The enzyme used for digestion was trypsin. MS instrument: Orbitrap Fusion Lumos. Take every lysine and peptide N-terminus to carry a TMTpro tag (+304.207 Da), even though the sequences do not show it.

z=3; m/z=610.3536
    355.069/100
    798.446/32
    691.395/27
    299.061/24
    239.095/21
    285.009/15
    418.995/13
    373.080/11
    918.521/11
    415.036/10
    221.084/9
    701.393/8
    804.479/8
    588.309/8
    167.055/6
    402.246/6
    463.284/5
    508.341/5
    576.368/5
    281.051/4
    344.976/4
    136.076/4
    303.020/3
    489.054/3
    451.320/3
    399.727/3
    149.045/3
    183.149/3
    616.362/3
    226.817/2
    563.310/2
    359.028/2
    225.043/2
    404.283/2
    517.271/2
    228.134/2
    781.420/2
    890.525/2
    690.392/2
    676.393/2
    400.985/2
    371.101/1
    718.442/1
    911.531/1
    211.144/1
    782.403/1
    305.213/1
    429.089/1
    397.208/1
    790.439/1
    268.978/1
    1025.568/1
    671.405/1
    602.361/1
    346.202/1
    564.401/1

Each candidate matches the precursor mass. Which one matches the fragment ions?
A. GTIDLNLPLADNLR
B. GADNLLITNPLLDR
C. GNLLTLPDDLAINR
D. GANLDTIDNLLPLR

Select A (GTIDLNLPLADNLR).

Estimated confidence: firm
Ion assignments:
| m/z | ion |
|---|---|
| 402.246 | y3 |
| 517.271 | y4 |
| 588.309 | y5 |
| 701.393 | y6 |
| 798.446 | y7 |
| 399.727 | y7^2+ |
| 911.531 | y8 |
| 1025.568 | y9 |
| 463.284 | b2 |
| 576.368 | b3 |
| 691.395 | b4 |
| 804.479 | b5 |
| 918.521 | b6 |
| 781.420 | y7-NH3 |
| 890.525 | a6 |
| 397.208 | int(PLAD) |
| 305.213 | whole tag |